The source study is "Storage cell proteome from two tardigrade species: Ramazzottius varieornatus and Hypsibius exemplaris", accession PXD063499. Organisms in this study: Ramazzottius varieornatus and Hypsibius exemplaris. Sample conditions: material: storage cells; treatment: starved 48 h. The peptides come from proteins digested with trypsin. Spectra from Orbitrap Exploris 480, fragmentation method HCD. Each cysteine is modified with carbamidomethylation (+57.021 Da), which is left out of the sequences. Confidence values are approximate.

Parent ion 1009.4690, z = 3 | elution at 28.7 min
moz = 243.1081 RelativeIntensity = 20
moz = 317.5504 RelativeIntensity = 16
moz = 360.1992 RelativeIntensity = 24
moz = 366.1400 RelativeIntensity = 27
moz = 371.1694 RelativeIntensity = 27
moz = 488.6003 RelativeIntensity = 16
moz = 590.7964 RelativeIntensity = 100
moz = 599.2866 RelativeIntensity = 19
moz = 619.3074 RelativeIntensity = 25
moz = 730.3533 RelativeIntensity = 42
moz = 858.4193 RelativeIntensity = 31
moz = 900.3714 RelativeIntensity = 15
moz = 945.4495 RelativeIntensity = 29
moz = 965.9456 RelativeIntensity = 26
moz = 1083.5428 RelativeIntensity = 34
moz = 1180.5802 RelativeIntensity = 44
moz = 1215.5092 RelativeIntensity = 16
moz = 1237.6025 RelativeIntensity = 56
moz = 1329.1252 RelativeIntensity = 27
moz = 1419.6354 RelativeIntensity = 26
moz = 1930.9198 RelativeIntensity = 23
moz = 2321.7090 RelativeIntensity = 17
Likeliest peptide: QGGQPGGQGGPQGGQQGGQQGPPQQGGQQGQR
Confidence: 0.90
Modified residues: none | Elemental formula: C119H188N48O46 | Mass error: +0.1 ppm | Share of listed intensity explained: 68% | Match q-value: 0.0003 | Order not shown by the fragments: Q1-G3, P5-Q16, G17-Q20, P23-Q24, G26-Q29, G30-R32
Peak annotations: 360.20 y3 +GQR | 730.35 y7 | 858.42 y8 +Q | 1083.54 y10 +PQ | 1180.58 y11 +P | 590.80 y11²⁺ | 1237.60 y12 +G | 619.31 y12²⁺ | 243.11 b3 +QGG | 371.17 b4 +Q | 1419.64 b16 | 599.29 y5-NH3